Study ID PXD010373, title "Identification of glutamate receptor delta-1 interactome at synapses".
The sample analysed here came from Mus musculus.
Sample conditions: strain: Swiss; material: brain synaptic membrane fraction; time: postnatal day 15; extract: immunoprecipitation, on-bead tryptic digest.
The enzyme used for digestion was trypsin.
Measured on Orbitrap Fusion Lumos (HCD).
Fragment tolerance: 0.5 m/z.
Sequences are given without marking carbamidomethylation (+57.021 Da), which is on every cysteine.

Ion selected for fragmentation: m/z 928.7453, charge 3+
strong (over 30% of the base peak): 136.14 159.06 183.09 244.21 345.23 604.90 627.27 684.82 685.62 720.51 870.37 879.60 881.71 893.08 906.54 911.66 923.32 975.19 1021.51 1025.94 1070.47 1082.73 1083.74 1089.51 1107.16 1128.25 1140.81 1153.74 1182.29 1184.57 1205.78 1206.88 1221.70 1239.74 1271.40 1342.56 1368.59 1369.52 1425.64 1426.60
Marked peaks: imm(Y) (136.14); imm(W) (159.06); y2 (244.21); y3 (345.23); y11(2+) (684.82); y6 (720.51); y7 (906.54); y8 (1021.51); b18-H2O(2+) (1089.51); y9 (1184.57); b21(2+) or y10 (1271.40); y11 (1368.59); y11 iso1 (1369.52); y12 (1425.64); y12 iso1 (1426.60)
Top candidate: WDYYTEETLSAGPSYDWMMLTPK
Confidence: 0.90
Molecular formula: C128H178N26O40S2 | Theoretical neutral mass: 2783.2135 Da | Matched intensity: 43% | Bonds covered: 8 of 22 | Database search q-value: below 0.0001 | Protein's organism: Mus musculus | Precursor neutral mass: 2783.214 Da | Order not fixed by the main ion series: W1-A11, P13-S14, M18-L20, P22-K23